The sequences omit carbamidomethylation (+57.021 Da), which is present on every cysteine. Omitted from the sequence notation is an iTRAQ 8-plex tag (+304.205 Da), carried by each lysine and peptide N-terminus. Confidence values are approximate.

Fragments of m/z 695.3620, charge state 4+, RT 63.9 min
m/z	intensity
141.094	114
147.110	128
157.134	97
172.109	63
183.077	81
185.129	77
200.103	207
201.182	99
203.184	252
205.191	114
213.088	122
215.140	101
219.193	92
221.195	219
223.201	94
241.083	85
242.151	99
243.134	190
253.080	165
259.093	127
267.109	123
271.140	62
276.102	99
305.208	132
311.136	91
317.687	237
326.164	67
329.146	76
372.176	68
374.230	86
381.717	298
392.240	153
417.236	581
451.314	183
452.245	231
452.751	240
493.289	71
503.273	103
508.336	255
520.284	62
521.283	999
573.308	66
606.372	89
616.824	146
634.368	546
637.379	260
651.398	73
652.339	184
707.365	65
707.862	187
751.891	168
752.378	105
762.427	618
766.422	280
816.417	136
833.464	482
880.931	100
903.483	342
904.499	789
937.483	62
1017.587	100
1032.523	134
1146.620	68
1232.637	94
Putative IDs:
* SEIQAALEEAEASLEHEEGK, 0.50
* SELQAALEEAEASLEHEEGK, 0.50
I/L variants: identical fragment masses.
Precursor neutral mass: 2777.419 Da
Peak identities, assuming the first:
- y(1), 451.314
- y(2), 508.336
- y(3), 637.379
- y(4), 766.422
- y(5), 903.483
- y(5)²⁺, 452.245
- y(6), 1032.523
- y(7)²⁺, 573.308
- y(8), 1232.637
- y(8)²⁺, 616.824
- y(9)²⁺, 652.339
- y(11)²⁺, 752.378
- b(1), 392.240
- b(2), 521.283
- b(3), 634.368
- b(4), 762.427
- b(5), 833.464
- b(6), 904.499
- b(7), 1017.587
- b(8), 1146.620
- y(10)-H2O²⁺, 707.862
- b(2)-H2O, 503.273
- a(2), 493.289
- a(3), 606.372
- AL-CO internal, 157.134
- QA-CO internal, 172.109
- AL internal, 185.129
- QA internal, 200.103
- EI-CO internal, 215.140
- EE-H2O internal, 241.083
- IQ internal, 242.151
- EI internal, 243.134
- EE internal, 259.093
- EH internal, 267.109
- QAA internal, 271.140
- LEE internal, 372.176

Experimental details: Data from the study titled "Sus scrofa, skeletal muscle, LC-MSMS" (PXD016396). Sample species: Sus scrofa domesticus. Sample details: run type: fraction series; strain: Duroc x Landrace x Large White crossbred; material: longissimus dorsi skeletal muscle; multiplexed diets: control (1.31% lysine), lysine deficiency (0.83% lysine), lysine rescue, pooled reference; fraction: 8. The proteins had been digested by trypsin. Fragment spectra were generated by HCD and measured on Orbitrap Fusion.